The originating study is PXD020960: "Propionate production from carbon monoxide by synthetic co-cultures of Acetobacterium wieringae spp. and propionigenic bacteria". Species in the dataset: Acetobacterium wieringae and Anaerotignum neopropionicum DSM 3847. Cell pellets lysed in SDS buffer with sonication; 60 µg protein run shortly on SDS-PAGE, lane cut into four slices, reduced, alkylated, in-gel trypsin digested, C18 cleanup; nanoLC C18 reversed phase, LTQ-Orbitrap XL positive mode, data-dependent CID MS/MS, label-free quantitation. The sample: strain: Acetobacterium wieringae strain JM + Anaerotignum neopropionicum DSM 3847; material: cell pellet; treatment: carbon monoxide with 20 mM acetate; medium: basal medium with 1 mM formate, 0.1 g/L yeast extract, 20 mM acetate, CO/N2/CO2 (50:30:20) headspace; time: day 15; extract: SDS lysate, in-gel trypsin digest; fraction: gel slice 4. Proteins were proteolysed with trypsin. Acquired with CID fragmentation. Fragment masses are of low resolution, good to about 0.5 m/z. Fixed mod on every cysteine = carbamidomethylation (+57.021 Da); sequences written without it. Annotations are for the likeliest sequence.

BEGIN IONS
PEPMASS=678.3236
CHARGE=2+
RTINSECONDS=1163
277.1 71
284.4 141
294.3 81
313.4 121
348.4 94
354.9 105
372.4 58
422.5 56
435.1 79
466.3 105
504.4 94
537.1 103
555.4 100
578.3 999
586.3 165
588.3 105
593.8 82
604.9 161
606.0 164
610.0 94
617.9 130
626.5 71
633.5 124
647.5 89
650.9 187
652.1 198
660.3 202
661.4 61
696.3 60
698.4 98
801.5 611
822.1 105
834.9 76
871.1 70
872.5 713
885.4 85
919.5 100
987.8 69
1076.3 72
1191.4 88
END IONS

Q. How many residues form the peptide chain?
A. It contains 13 residues.

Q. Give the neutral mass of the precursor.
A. The calculation (m/z − 1.00728) × 2 returns 1354.633 Da.

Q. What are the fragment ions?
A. 504.4 y(4); 633.5 y(5); 801.5 y(7); 872.5 y(8); 578.3 y(11)(2+); 555.4 b(6); 604.9 y(12)-H2O(2+); 466.3 b(5)-H2O

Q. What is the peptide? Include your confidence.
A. EAPADAPAEIESR (prob. 99%)